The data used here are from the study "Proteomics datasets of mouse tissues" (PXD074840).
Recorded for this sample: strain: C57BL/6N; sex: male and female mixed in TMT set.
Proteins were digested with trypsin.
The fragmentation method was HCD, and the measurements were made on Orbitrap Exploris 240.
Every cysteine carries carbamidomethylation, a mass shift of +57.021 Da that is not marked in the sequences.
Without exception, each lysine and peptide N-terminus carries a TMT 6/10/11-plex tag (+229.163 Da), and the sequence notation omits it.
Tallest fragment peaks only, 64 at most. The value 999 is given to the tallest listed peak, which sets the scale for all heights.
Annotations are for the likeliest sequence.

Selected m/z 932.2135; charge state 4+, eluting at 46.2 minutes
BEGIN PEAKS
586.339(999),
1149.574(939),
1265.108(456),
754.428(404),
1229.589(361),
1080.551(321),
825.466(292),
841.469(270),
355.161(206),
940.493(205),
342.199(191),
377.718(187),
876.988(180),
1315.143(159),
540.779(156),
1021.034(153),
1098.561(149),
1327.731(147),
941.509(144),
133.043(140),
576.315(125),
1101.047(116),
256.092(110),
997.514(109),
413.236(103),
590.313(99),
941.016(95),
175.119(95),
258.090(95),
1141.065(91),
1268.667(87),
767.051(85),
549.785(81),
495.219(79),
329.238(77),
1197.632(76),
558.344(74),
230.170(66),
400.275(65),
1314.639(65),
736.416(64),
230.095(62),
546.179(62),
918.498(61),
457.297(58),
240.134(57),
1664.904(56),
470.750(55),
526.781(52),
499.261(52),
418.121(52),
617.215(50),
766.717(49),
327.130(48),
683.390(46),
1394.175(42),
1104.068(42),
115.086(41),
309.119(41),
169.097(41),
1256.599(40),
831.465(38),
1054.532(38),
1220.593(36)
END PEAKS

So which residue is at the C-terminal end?
Arginine, written R.

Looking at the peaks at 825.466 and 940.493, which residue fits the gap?
Gap 115.027: aspartate (D), residue mass 115.027.

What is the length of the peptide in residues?
33 amino acid residues.

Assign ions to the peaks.
175.119 (y1 +R), 831.465 (y7), 918.498 (y8 +S), 1327.731 (y12), 841.469 (y15 2+ +PTR), 876.988 (y16 2+ +A), 941.016 (y17 2+ +Q), 1021.034 (y18 2+ +C), 1101.047 (y19 2+ +C), 1149.574 (y20 2+ +P), 766.717 (y20 3+), 1229.589 (y21 2+ +C), 1265.108 (y22 2+ +A), 1314.639 (y23 2+ +V), 329.238 (b1 +V), 400.275 (b2 +A), 457.297 (b3 +G), 586.339 (b4 +E), 683.390 (b5 +P), 754.428 (b6 +A), 825.466 (b7 +A), 940.493 (b8 +D), 997.514 (b9 +G), 1098.561 (b10 +T), 1197.632 (b11 +V), 1268.667 (b12 +A), 1664.904 (y15-NH3), 1141.065 (y20-NH3 2+), 1220.593 (y21-H2O 2+), 1256.599 (y22-NH3 2+), 736.416 (b6-H2O), 1080.551 (b10-H2O), 558.344 (a4), 169.097 (int. PA), 230.095 (int. CP-CO), 240.134 (int. PAA), 258.090 (int. CP), 355.161 (int. AGEP), 418.121 (int. CPC), 546.179 (int. PCCQ), 617.215 (int. PCCQA), 133.043 (C(cam) immonium), 230.170 (intact tag), 767.051 (y20 3+ 13C), 1315.143 (y23 2+ 13C)

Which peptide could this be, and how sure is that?
1. VAGEPAADGTVACPCCQAPTRPQALSTNLQLSR (99%)

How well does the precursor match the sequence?
Calculated m/z 932.2144 implies an error of -1.0 ppm.

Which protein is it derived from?
Tripartite motif-containing protein 72 (Trim72, Q1XH17), residues 41 to 73.

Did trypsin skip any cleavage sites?
It has none.

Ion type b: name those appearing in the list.
b1, b2, b3, b4, b5, b6, b7, b8, b9, b10, b11 and b12.